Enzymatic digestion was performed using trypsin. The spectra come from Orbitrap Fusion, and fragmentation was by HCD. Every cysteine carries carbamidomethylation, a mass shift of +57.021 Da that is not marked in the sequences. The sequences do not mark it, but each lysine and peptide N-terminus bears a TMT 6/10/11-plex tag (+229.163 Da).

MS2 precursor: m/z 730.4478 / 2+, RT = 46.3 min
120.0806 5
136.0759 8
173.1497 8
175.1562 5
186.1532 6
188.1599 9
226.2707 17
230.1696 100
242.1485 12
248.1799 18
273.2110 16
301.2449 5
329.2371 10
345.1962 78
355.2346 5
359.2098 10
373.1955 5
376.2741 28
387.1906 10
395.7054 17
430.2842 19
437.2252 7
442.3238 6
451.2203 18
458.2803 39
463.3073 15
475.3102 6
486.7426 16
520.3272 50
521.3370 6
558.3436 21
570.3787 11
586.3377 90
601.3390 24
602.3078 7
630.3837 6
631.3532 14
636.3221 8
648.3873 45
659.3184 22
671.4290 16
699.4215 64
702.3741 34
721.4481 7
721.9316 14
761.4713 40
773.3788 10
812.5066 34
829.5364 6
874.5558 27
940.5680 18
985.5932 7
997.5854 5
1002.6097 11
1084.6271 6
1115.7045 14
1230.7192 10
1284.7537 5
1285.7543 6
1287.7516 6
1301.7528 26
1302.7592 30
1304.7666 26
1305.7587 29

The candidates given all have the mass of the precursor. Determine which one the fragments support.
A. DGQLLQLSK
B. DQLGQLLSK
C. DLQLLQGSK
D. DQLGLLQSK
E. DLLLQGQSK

C
Matched b and y ion counts: 7 for A, 9 for B, 16 for C, 9 for D and 11 for E.

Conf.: 99%
Fragment annotation: 376.2741 (y1); 463.3073 (y2); 520.3272 (y3); 648.3873 (y4); 761.4713 (y5); 874.5558 (y6); 1002.6097 (y7); 1115.7045 (y8); 345.1962 (b1); 458.2803 (b2); 586.3377 (b3); 699.4215 (b4); 812.5066 (b5); 940.5680 (b6); 997.5854 (b7); 1084.6271 (b8); 631.3532 (y4-NH3); 985.5932 (y7-NH3); 430.2842 (a2); 671.4290 (a4); 721.4481 (precursor-H2O^2); 721.9316 (precursor-NH3^2); 242.1485 (LQ internal); 355.2346 (LQL internal); 230.1696 (whole tag)